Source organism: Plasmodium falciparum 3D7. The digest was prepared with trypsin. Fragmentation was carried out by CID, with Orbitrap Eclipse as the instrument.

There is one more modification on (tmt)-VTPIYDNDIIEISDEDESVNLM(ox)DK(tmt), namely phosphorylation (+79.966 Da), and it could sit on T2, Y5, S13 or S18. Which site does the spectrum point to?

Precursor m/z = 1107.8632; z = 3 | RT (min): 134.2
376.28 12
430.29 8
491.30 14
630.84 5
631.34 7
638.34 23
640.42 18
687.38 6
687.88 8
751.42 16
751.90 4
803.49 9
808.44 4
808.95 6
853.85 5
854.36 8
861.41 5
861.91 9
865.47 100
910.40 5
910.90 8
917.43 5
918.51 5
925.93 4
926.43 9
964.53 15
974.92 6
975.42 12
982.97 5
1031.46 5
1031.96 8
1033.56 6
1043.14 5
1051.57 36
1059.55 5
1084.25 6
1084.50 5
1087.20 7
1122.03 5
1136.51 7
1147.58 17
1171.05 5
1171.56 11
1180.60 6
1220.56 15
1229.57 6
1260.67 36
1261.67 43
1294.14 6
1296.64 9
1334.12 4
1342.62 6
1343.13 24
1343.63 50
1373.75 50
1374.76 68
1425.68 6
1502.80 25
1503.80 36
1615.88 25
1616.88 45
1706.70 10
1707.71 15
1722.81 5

site: S13 | peptide: (tmt)-VTPIYDNDIIEIS(ph)DEDESVNLM(ox)DK(tmt). S13 fits y7 at 1051.57 and y8 at 1180.60; the alternative, S18, fails to. The signal assigned to b9 at 1260.67, b10 at 1373.75 and b11 at 1502.80 is compatible with S13 and not with Y5. S13 accounts for b9 at 1260.67, b10 at 1373.75 and b11 at 1502.80, which T2 cannot do.

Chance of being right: 95%
Other possibilities: (tmt)-VTPIYDNDIIEISDEDES(ph)VNLM(ox)DK(tmt) - 5%
Ions assigned (first sequence): 376.28: y1, 430.29: b2, 491.30: y2, 638.34: y3, 640.42: b4, 751.42: y4, 803.49: b5, 853.85: y12^2+, 854.36: y12^2+ iso1, 861.41: y13-H3PO4^2+, 861.91: y13-H3PO4^2+ iso1, 865.47: y5, 910.40: y13^2+, 910.90: y13^2+ iso1, 918.51: b6, 925.93: y14-H3PO4^2+, 926.43: y14-H3PO4^2+ iso1, 964.53: y6, 974.92: y14^2+, 975.42: y14^2+ iso1, 1031.46: y15^2+, 1031.96: y15^2+ iso1, 1033.56: y7-H2O, 1051.57: y7, 1136.51: y17-H2O^2+, 1147.58: b8, 1180.60: y8, 1260.67: b9, 1261.67: b9 iso1, 1373.75: b10, 1374.76: b10 iso1, 1502.80: b11, 1503.80: b11 iso1, 1615.88: b12, 1616.88: b12 iso1, 1706.70: y12, 1707.71: y12 iso1